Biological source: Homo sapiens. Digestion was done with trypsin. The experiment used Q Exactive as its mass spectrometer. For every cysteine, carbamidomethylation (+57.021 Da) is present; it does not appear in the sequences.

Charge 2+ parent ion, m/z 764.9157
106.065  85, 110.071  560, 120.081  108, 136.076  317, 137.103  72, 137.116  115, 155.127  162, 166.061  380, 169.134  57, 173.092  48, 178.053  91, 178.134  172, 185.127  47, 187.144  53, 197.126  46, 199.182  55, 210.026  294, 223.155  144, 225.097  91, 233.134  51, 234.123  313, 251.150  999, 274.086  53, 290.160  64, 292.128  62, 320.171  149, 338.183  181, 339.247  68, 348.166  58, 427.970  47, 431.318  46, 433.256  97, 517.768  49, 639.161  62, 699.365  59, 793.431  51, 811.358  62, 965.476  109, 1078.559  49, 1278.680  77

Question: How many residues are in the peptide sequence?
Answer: 13 residues.

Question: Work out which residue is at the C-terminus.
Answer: K (lysine).

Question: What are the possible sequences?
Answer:
1. LHSLLGDYYQAIK[Label:13C(6)15N(2)] - 99%

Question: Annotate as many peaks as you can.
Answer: 155.127 -> y1, 339.247 -> y3, 793.431 -> y6, 965.476 -> y8, 1078.559 -> y9, 1278.680 -> y11, 251.150 -> b2, 338.183 -> b3, 137.116 -> y1-H2O, 699.365 -> y12-H2O^2, 320.171 -> b3-H2O, 433.256 -> b4-H2O, 223.155 -> a2, 185.127 -> int. AI, 225.097 -> int. HS, 292.128 -> int. YQ, 110.071 -> imm. H, 136.076 -> imm. Y

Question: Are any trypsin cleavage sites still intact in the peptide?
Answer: There are none.

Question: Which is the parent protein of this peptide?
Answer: Eukaryotic translation initiation factor 3 subunit L (EIF3L, Q9Y262), residues 280 to 292.

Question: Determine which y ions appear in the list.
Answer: y1, y3, y6, y8, y9 and y11.

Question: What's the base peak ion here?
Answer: m/z 251.150 represents b2, namely the first 2 residues (LH), charge 1+.